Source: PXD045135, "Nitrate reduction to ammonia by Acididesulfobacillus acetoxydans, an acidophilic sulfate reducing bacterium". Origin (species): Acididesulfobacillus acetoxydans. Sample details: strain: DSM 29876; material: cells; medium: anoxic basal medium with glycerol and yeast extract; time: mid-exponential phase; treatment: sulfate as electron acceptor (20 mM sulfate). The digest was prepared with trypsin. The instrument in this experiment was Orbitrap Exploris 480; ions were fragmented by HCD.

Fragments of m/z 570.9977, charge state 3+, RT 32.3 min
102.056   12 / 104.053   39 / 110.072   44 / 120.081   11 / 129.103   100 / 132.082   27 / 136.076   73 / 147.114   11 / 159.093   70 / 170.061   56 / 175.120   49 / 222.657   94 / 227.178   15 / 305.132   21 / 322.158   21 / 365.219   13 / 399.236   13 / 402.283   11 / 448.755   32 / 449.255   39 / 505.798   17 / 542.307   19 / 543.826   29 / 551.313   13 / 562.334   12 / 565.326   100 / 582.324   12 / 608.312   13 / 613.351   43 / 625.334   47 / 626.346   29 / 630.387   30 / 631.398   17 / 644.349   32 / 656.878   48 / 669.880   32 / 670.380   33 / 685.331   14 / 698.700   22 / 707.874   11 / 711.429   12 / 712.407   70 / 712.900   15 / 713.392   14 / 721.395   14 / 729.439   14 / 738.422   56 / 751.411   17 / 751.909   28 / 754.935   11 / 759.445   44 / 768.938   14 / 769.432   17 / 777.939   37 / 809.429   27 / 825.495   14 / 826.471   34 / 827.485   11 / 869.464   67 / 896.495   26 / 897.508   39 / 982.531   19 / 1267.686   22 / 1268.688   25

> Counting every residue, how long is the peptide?
Peptide length = 14 residues.

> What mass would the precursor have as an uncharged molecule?
Subtract 1.00728 from the m/z and multiply the result by 3: 1709.971 Da.

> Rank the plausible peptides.
RLEPELMLVADRLR [secure]

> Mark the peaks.
102.06 -> imm. E, 104.05 -> imm. M, 175.12 -> y1, 222.66 -> y3++, 365.22 -> y6++, 399.24 -> b3, 542.31 -> y4-NH3, 543.83 -> y9++, 565.33 -> prec-NH3+++, 608.31 -> b5-NH3, 613.35 -> y5-NH3, 625.33 -> b5, 656.88 -> y11++, 711.43 -> y6-H2O, 712.41 -> y6-NH3, 712.90 -> y12-NH3++, 721.40 -> y12++, 729.44 -> y6, 738.42 -> b6, 768.94 -> b13++, 769.43 -> y13-NH3++, 777.94 -> y13++, 825.50 -> y7-NH3, 869.46 -> b7, 982.53 -> b8, 1267.69 -> b11, 1268.69 -> b11 iso1

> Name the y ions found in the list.
y1, y3, y6, y9, y11, y12 and y13.

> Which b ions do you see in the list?
b3, b5, b6, b7, b8, b11 and b13.

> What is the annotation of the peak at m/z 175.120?
The peak at m/z 175.120 comes from y1, that is, the last residue (R), charge 1+.

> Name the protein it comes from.
Methionine biosynthesis MetW (DEACI_0197, A0A8S0WVG6), residues 246 to 259.